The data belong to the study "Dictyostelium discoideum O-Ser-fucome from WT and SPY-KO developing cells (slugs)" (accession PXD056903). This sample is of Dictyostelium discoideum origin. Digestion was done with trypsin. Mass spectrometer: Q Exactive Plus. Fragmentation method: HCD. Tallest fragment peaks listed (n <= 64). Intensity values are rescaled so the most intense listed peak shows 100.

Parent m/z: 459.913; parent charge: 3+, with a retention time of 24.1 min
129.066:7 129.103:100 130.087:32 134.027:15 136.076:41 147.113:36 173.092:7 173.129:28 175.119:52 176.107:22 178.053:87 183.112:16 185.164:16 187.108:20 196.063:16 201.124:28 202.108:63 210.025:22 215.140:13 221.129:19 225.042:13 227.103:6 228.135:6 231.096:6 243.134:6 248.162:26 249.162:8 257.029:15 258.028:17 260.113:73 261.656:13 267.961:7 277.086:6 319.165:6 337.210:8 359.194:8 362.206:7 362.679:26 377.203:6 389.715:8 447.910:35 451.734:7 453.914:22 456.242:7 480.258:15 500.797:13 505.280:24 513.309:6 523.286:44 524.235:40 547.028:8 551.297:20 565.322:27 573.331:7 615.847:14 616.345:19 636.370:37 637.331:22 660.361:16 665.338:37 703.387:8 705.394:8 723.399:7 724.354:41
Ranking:
* EVKPSLSLM[+15.9949]ETK - very high
Molecular formula: C59H104N14O21S | Calculated monoisotopic mass: 1376.7221 Da | Neutral mass: 1376.717 Da
Explained peaks: y1 147.11, y2 248.16, y3 377.20, y4 524.24, y5 637.33, y5(2+) 319.17, y6 724.35, y6(2+) 362.68, y1-H2O 129.10, y1-NH3 130.09, y3-H2O 359.19, y6-CH4SO 660.36, y11-H2O(2+) 615.85, y11-NH3(2+) 616.35, b5-H2O 523.29, b6-H2O 636.37, b7-H2O 723.40, b7-H2O(2+) 362.21, a2 201.12, parent-H2O(3+) 453.91